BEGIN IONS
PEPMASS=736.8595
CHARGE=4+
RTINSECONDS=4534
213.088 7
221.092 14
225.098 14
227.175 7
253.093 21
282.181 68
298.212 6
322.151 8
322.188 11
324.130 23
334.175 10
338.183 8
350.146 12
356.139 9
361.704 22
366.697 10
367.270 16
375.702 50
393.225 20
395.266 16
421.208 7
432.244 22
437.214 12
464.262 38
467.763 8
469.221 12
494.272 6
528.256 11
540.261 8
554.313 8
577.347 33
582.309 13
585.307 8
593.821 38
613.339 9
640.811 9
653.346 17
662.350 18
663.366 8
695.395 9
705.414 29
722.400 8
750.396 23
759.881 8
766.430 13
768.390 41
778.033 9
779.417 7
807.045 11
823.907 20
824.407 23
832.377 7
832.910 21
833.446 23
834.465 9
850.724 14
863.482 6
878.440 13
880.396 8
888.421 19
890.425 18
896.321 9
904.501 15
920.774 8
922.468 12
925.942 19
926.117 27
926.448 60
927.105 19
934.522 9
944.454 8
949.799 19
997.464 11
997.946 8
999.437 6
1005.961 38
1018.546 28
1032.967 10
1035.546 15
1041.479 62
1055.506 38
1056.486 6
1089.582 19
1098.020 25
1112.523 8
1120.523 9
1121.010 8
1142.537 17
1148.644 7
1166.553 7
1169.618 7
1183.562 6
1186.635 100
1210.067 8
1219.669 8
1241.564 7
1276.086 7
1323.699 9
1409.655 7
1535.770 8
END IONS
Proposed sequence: PALIMSHLAC[+57.0215]ADEPDHPANAQQLAAFR
Match probability: 99%
Close rivals: n/a
Modifications: carbamidomethylation on C10
Mass error: -1.0 ppm
Explained intensity: 71%
From protein: Alanine racemase (Pden_3689, A1B8B2)
Location: 168-194
Protein's organism: Paracoccus denitrificans
Stretches of unproven order: P14-D15, F26-R27
Ion assignments: 213.088 internal PD, 225.098 internal SH, 227.175 internal LI, 253.093 internal DH, 282.181 b3, 298.212 internal ALI, 322.188 y2, 338.183 internal SHL, 350.146 internal PDH, 356.139 internal MSH, 366.697 b7-H2O²⁺, 367.270 a4, 375.702 b7²⁺, 393.225 y3, 395.266 b4, 432.244 b8²⁺, 464.262 y4, 467.763 b9²⁺, 469.221 internal IMSH, 577.347 y5, 585.307 y11-NH3²⁺, 593.821 y11²⁺, 613.339 b6, 640.811 b12²⁺, 662.350 y12²⁺, 722.400 a7, 750.396 b7, 759.881 y14-NH3²⁺, 768.390 y14²⁺, 778.033 y21³⁺, 807.045 y22³⁺, 823.907 y15-H2O²⁺, 824.407 y15-H2O²⁺+i, 832.910 y15²⁺, 850.724 y23³⁺, 863.482 b8, 888.421 y24³⁺, 890.425 y16²⁺, 904.501 y8, 925.942 y17²⁺, 926.117 y25³⁺, 926.448 y25³⁺+i, 934.522 b9, 949.799 y26³⁺, 1005.961 y18²⁺, 1018.546 y9, 1032.967 y19-NH3²⁺, 1041.479 y19²⁺, 1056.486 b20²⁺, 1089.582 y10, 1098.020 y20²⁺, 1120.523 b21²⁺, 1166.553 y21²⁺, 1169.618 y11-NH3, 1186.635 y11, 1210.067 y22²⁺, 1323.699 y12, 1409.655 b13, 1535.770 y14

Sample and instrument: In terms of species, the sample is from Paracoccus denitrificans PD1222. Recorded for this sample: strain: PD1222; material: cells; time: mid-exponential phase; extract: SDS lysate, tryptic peptides (SP3). Digestion of the proteins employed trypsin. The spectra were recorded on Q Exactive.